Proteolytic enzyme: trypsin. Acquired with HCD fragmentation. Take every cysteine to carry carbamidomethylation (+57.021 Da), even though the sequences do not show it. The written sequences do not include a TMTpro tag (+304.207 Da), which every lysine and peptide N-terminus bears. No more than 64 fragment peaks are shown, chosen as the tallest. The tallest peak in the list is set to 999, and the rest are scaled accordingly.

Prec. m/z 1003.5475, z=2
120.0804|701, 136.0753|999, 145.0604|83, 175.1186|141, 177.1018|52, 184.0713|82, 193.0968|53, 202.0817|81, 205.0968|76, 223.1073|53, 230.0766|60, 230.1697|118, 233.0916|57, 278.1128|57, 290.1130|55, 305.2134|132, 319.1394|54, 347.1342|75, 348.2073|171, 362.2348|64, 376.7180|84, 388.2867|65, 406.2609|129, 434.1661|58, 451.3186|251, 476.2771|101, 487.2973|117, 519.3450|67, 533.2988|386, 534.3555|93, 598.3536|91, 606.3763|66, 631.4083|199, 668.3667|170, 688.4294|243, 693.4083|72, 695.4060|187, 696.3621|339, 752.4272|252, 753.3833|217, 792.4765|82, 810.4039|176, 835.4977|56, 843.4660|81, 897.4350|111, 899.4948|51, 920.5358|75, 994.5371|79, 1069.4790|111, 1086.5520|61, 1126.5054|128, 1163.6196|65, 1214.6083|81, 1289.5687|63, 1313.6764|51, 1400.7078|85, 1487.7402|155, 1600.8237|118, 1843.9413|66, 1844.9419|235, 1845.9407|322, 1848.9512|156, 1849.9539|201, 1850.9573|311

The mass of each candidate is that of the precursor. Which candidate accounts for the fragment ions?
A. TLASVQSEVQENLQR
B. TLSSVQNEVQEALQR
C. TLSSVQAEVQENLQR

The answer is TLSSVQNEVQEALQR, option B.

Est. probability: 0.99
Assignments:
175.12: y1
305.21: cleaved tag
406.26: b1
487.30: y4
519.35: b2
606.38: b3
693.41: b4
792.48: b5
843.47: y7
920.54: b6
994.54: parent-H2O^2
1086.55: y9
1163.62: b8
1214.61: y10
1313.68: y11
1400.71: y12
1487.74: y13
1600.82: y14